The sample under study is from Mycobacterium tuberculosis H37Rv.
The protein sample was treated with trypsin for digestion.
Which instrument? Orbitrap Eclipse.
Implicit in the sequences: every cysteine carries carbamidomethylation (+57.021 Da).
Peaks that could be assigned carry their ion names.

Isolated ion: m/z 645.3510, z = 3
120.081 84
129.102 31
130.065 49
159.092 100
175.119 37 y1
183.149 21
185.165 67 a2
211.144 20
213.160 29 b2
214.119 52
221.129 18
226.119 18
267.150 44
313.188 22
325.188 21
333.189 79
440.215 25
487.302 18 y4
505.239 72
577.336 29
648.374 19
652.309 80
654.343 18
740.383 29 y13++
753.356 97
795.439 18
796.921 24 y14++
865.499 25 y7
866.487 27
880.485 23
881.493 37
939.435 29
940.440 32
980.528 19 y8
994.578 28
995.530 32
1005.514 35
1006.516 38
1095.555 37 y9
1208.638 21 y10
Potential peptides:
#1 IVELGDVIDDHQLAQLR (confidence 99%)
Molecular formula: C84H140N24O28; Share of listed intensity explained: 20%; Backbone bonds with an ion: 9 of 16; From protein: Heat-inducible transcription repressor HrcA (hrcA, P9WMK3); Measured neutral mass: 1933.031 Da; Order not fixed by the main ion series: I1-V2, G5-V7, H11-L13, A14-L16
Probable co-eluting peptide: VNVKPQVDLWTFGDTGR/3 at m/z 644.67, with 214.12 -> b2, 313.19 -> b3, 333.19 -> y3, 505.24 -> y5, 652.31 -> y6, 753.36 -> y7, 880.49 -> b8, 939.44 -> y8